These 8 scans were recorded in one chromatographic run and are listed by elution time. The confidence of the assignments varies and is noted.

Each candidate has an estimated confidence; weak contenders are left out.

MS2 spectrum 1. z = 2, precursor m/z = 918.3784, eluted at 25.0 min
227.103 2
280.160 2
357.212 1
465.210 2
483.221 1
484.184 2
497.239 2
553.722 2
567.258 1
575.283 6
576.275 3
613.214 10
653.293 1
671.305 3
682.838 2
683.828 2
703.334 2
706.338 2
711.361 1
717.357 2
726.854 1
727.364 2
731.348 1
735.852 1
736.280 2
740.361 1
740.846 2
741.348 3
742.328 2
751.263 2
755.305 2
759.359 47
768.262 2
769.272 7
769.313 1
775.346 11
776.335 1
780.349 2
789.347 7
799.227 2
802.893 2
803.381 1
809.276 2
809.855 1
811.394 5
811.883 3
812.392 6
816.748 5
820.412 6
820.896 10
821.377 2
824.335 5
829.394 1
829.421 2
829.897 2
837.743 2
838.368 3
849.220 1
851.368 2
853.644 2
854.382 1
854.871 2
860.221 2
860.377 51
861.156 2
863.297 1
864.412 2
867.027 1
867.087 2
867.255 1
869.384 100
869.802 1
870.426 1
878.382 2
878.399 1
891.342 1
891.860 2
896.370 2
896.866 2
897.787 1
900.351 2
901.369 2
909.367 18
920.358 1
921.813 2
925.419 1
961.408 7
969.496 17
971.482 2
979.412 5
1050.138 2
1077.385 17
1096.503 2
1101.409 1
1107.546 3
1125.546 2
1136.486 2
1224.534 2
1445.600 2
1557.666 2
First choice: TSS(ph)KESS(ph)PIPSPTSDR, 0.80; or TSS(ph)KES(ph)SPIPSPTSDR, 0.15
Matched peaks (first sequence):
y5: 575.28
y7: 759.36
y9: 969.50
y10: 1136.49
y13^2: 740.85
y14^2: 824.34
b4: 484.18
b5: 613.21
b7: 867.26
b9: 1077.39
y7-H2O: 741.35
y7-NH3: 742.33
y11-H3PO4: 1125.55
y14-H3PO4^2: 775.35
b7-H3PO4: 769.27
b9-H3PO4: 979.41
precursor-H3PO4^2: 869.38
precursor-H2O^2: 909.37

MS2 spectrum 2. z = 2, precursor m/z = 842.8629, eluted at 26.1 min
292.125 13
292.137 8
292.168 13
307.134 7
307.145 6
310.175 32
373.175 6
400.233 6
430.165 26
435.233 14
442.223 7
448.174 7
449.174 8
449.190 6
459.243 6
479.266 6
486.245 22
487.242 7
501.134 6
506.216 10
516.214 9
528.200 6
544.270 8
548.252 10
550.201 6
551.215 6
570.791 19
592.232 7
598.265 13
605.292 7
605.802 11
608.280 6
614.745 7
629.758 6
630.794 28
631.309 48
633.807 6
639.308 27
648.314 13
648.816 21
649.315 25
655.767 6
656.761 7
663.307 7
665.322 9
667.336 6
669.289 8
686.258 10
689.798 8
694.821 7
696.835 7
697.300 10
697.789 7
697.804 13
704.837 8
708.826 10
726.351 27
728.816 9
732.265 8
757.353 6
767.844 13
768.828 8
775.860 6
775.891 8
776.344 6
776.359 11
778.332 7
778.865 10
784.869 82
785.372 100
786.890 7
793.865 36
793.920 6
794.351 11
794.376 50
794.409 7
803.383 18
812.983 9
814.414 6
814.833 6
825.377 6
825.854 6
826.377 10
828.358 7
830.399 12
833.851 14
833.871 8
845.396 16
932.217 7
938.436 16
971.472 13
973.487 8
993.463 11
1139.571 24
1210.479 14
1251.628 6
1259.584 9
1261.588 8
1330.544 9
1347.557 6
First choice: YQSS(ph)PAKPDSSFYK, 0.50; or YQS(ph)SPAKPDSSFYK, 0.45
Matched peaks (first sequence):
y2: 310.18
y4: 544.27
y5: 631.31
y8: 971.47
y8^2: 486.25
y10: 1139.57
y12^2: 697.30
b2: 292.13
b11^2: 614.75
y7-H2O: 825.38
y7-NH3: 826.38
y12-H3PO4^2: 648.31
b4-H3PO4: 448.17
b11-H2O: 1210.48
precursor-H3PO4^2: 793.87
precursor-H2O^2: 833.87
y12^2 iso1: 697.80

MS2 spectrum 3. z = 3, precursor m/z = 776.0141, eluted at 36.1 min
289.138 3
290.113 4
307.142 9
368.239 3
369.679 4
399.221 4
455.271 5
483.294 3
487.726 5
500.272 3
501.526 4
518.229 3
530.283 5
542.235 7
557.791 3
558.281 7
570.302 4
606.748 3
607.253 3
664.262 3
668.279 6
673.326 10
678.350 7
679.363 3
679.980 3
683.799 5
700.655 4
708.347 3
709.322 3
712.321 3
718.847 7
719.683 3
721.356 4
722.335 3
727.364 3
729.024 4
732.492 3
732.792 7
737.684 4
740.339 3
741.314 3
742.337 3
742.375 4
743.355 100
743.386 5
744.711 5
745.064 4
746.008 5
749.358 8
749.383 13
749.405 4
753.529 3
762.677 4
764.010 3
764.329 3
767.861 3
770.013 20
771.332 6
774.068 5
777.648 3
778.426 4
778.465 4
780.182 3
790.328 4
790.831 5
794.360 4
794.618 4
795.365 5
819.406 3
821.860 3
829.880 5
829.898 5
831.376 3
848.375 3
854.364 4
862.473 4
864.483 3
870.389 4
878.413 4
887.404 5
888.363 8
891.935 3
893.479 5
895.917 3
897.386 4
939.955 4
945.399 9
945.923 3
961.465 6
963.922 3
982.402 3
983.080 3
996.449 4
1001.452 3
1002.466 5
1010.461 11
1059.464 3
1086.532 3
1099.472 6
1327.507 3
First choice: RKTS(ph)DANETEDHLESLIC(cam)K, 0.65; or RKT(ph)SDANETEDHLESLIC(cam)K, 0.35
Matched peaks (first sequence):
y2: 307.14
y6: 749.38
y7: 862.47
y8^2: 500.27
y9^2: 557.79
y13^2: 794.36
y14^2: 829.88
y15^2: 887.40
b5: 668.28
b8: 982.40
b9^2: 542.24
b10^2: 606.75
b11: 1327.51
b11^2: 664.26
b12^2: 732.79
b15^2: 897.39
b17^2: 1010.46
y2-NH3: 290.11
y15-H2O^2: 878.41
b3-H2O: 368.24
b4-H3PO4: 455.27
b5-H3PO4: 570.30
b12-H3PO4^2: 683.80
b13-H3PO4^2: 740.34
b15-H3PO4^2: 848.38
b15-H2O^2: 888.36
b16-NH3^2: 945.40
b17-H3PO4^2: 961.47
b17-H2O^2: 1001.45
precursor-H3PO4^3: 743.36
precursor-H2O^3: 770.01
b10^2 iso1: 607.25

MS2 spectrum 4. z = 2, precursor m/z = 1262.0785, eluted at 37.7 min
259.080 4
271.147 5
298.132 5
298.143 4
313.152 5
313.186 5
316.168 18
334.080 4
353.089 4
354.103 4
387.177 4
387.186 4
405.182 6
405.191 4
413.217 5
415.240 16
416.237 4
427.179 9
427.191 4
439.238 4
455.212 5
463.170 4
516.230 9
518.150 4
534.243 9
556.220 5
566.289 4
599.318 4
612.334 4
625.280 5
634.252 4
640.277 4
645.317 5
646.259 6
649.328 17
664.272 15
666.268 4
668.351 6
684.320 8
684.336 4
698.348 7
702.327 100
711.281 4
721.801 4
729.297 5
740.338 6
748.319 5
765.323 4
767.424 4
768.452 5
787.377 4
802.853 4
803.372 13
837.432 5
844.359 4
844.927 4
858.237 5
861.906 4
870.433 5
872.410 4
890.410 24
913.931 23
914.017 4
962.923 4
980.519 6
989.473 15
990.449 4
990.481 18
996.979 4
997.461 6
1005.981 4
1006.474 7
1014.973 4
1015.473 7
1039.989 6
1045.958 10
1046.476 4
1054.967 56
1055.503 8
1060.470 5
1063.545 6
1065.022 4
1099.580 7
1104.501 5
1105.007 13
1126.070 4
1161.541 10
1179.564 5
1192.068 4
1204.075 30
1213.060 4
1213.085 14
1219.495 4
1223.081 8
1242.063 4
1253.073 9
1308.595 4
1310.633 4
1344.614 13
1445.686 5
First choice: AMIVPSS(ph)PSKTPEEVSTPAEEEK, 0.65; or AMIVPSSPS(ph)KTPEEVSTPAEEEK, 0.20; or AMIVPSSPSKT(ph)PEEVSTPAEEEK, 0.10
Matched peaks (first sequence):
y3: 405.19
y4: 534.24
y6: 702.33
y7: 803.37
y8: 890.41
y9: 989.47
y12: 1344.61
y13: 1445.69
y14^2: 787.38
y17^2: 962.92
y19^2: 1054.97
y20^2: 1104.50
b3: 316.17
b4: 415.24
b6: 599.32
b11: 1179.56
y3-H2O: 387.19
y4-H2O: 516.23
y6-H2O: 684.32
y8-H2O: 872.41
y16-H2O^2: 870.43
y17-H3PO4^2: 913.93
y19-H3PO4^2: 1005.98
y19-H2O^2: 1045.96
y20-H3PO4^2: 1055.50
b7-H3PO4: 668.35
b7-H2O: 748.32
b10-H3PO4: 980.52
b10-H2O: 1060.47
b11-H2O: 1161.54
precursor-H3PO4^2: 1213.09
precursor-H2O^2: 1253.07
internal-PSK: 313.19
internal-PAEE: 427.18
internal-PEEV: 455.21
internal-PAEEE: 556.22
internal-PSS(ph)PSK: 664.27
y9 iso1: 990.48
y19-H3PO4^2 iso1: 1006.47
y20^2 iso1: 1105.01

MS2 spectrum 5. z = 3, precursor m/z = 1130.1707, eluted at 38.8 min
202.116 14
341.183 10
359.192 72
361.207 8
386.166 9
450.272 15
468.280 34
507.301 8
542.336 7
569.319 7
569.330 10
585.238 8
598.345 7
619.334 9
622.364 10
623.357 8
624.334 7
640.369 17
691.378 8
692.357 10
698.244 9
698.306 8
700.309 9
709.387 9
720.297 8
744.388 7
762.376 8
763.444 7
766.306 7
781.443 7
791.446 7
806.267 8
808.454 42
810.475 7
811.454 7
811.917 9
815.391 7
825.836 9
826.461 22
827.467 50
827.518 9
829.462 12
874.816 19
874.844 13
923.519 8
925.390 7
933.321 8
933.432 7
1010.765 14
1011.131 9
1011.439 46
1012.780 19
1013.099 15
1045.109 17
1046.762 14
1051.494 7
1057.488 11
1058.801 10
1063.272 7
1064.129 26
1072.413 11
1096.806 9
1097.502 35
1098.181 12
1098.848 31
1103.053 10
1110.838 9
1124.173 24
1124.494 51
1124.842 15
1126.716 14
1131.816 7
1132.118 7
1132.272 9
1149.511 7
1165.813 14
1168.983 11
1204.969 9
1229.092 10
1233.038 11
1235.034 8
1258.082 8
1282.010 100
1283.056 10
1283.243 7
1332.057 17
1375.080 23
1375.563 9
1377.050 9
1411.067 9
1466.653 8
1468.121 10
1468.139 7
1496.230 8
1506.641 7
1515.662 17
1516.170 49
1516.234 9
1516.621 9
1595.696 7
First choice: TVGTPIASVPGSTNTGTVPGSEKDSDS(ph)METEEK, 0.50; or TVGTPIASVPGSTNTGTVPGSEKDSDSMET(ph)EEK, 0.30; or TVGTPIASVPGSTNTGTVPGSEKDS(ph)DSMETEEK, 0.10; or none of these, 0.10
Matched peaks (first sequence):
y7: 933.32
y15^2: 874.84
y22^2: 1204.97
y24^2: 1282.01
y26^2: 1375.08
y29^2: 1515.66
b4: 359.19
b6: 569.33
b7: 640.37
b9: 826.46
b10: 923.52
y15-H3PO4^2: 825.84
y24-H3PO4^2: 1233.04
y29-H3PO4^2: 1466.65
y29-H2O^2: 1506.64
b4-H2O: 341.18
b7-H2O: 622.36
b8-H2O: 709.39
b9-H2O: 808.45
precursor-H3PO4^3: 1097.50
precursor-H2O^3: 1124.17
precursor-NH3^3: 1124.49
internal-PIASV: 468.28
y29^2 iso1: 1516.17

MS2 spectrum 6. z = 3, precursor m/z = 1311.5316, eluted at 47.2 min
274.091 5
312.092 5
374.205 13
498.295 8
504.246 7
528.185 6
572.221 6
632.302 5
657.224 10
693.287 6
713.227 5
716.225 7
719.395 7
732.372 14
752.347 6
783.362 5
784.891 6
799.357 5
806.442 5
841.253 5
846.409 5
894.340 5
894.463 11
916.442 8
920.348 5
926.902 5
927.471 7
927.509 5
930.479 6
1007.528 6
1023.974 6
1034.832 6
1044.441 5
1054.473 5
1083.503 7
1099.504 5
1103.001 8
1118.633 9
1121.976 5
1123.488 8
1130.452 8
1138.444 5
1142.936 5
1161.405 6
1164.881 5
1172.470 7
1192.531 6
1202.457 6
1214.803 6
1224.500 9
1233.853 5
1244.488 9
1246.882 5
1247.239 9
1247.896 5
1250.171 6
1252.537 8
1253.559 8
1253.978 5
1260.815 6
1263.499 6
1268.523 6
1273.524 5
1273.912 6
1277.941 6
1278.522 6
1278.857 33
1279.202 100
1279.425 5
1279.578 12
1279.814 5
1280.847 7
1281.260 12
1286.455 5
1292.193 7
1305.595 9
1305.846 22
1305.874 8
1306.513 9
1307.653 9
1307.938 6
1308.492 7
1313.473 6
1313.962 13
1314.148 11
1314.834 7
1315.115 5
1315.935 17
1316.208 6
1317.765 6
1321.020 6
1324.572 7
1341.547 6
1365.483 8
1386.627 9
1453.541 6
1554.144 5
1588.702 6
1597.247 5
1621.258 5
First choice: ANTSGDFEKDDDAYKT(ph)EDS(ph)DDIHFEPVVQMPEK, 0.15; or ANTS(ph)GDFEKDDDAY(ph)KTEDSDDIHFEPVVQMPEK, 0.10; or ANTS(ph)GDFEKDDDAYKTEDS(ph)DDIHFEPVVQMPEK, 0.05; or ANT(ph)S(ph)GDFEKDDDAYKTEDSDDIHFEPVVQMPEK, 0.05; or none of these, 0.65
Matched peaks (first sequence):
y4: 504.25
y5: 632.30
y8: 927.51
y13^2: 784.89
y18^2: 1138.44
b7: 693.29
b23^2: 1365.48
precursor-H3PO4^3: 1278.86
precursor-NH3^3: 1305.85
precursor-H3PO4^3 iso1: 1279.20

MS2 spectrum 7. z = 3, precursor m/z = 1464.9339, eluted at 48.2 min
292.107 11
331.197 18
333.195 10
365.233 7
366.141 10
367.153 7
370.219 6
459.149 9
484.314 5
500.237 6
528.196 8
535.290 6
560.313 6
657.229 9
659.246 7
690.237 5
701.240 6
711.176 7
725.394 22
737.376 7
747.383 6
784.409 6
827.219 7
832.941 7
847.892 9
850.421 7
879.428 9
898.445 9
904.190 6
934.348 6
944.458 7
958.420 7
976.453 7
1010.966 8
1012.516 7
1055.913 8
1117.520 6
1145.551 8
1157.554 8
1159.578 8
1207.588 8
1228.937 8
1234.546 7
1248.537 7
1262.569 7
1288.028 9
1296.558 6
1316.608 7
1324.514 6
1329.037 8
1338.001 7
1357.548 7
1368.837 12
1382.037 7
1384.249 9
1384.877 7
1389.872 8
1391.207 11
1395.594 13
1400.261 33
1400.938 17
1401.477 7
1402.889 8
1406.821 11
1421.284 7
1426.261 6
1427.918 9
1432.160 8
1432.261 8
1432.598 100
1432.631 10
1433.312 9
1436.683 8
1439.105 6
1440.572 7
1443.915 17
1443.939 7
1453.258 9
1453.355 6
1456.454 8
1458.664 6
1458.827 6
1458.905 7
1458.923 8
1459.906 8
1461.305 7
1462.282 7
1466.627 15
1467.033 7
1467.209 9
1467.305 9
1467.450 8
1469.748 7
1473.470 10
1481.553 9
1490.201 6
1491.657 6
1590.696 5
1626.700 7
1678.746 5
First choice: IIHFVDGDIM(ox)EEYSTEEEEEEEKEEQS(ph)T(ph)NSTLDPSK, 0.20; or IIHFVDGDIM(ox)EEYS(ph)TEEEEEEEKEEQST(ph)NSTLDPSK, 0.10; or IIHFVDGDIM(ox)EEYS(ph)TEEEEEEEKEEQS(ph)TNSTLDPSK, 0.05; or IIHFVDGDIM(ox)EEY(ph)STEEEEEEEKEEQST(ph)NSTLDPSK, 0.05; or none of these, 0.60
Matched peaks (first sequence):
y3: 331.20
y7: 747.38
y17^2: 1055.91
b6: 725.39
b10: 1157.55
y9-H3PO4: 944.46
y24-H3PO4^2: 1440.57
b8-H2O: 879.43
precursor-H3PO4^3: 1432.26
precursor-H2O^3: 1458.92

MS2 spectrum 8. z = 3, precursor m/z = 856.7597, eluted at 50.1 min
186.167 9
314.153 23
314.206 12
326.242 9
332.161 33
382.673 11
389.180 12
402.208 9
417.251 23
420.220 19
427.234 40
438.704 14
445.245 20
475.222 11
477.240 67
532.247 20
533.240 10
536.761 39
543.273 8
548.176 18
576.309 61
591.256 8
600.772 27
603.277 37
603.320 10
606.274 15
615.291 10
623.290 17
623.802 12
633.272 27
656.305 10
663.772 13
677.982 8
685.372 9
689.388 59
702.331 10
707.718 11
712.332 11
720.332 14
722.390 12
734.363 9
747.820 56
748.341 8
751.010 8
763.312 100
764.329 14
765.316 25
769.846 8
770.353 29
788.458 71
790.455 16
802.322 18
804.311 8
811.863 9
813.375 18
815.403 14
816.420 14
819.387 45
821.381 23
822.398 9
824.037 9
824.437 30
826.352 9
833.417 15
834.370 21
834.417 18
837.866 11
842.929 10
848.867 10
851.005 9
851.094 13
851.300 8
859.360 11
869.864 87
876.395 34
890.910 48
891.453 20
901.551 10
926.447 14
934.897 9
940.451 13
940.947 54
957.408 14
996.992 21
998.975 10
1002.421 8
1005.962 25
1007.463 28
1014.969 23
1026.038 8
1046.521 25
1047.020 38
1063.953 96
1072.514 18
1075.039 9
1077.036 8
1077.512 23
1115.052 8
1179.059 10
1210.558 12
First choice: VLEDSDLKKS(ph)DIDEIVLVGGSTR, 0.55; or VLEDS(ph)DLKKSDIDEIVLVGGSTR, 0.35
Matched peaks (first sequence):
y4: 420.22
y5: 477.24
y6: 576.31
y7: 689.39
y8: 788.46
y9: 901.55
b12^2: 712.33
b13^2: 769.85
b14^2: 834.37
b15^2: 890.91
b16^2: 940.45
b17^2: 996.99
b18^2: 1046.52
b19^2: 1075.04
y4-H2O: 402.21
b16-H3PO4^2: 891.45
b19-H3PO4^2: 1026.04
a3: 314.21
precursor-NH3^3: 851.09
internal-IVL: 326.24
b18^2 iso1: 1047.02

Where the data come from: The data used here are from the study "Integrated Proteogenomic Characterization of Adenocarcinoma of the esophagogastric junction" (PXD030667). This sample is of Homo sapiens origin. The peptides come from proteins digested with trypsin. Tandem mass spectra were obtained on autoflex.